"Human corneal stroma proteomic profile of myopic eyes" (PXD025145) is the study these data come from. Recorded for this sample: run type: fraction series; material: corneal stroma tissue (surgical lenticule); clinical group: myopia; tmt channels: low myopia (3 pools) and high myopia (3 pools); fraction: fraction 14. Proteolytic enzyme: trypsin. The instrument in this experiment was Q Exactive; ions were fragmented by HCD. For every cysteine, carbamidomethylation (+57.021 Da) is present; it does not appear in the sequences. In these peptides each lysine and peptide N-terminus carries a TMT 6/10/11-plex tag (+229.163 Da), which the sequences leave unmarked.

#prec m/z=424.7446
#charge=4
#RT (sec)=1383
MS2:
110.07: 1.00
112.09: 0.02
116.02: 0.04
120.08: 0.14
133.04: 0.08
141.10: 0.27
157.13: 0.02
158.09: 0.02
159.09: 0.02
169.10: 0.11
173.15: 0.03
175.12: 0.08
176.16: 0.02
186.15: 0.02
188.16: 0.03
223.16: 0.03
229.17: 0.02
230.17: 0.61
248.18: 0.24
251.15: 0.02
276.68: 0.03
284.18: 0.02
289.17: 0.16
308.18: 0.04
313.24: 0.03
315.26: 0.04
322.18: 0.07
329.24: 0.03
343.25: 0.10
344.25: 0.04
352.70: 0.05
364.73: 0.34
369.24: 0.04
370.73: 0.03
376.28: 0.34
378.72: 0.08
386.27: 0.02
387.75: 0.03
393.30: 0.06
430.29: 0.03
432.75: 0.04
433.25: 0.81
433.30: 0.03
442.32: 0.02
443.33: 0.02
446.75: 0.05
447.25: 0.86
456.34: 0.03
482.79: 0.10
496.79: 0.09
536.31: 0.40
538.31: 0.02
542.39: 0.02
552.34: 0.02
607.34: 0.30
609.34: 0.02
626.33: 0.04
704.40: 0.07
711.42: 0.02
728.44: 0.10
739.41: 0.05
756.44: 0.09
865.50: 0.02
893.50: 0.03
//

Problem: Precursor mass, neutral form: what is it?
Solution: It is 1694.949 Da, since (m/z − 1.00728) × 4 gives that value.

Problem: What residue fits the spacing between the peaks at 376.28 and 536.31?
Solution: The spacing comes out at 160.03. That corresponds to cysteine (C) with carbamidomethylation, residue mass 160.03.

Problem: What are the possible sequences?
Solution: RPCLHVPACK
Conf.: firm, 99%

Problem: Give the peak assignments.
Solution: Imm-H (110.07); b5++ (447.25); cleaved tag (230.17); y2 (536.31); y1 (376.28); y3 (607.34); int(PA-CO) (141.10); int(PA) (169.10); a4 (728.44); b6++ (496.79); b4 (756.44); b4++ (378.72); Imm-C(cam) (133.04); y4 (704.40); b3++ (322.18); y4++ (352.70); b4-NH3 (739.41); b3-NH3 (626.33); b5 (893.50); int(LH-CO) (223.16); b1 (386.27); int(LH) (251.15); Imm-R-NH3 (112.09); a5 (865.50)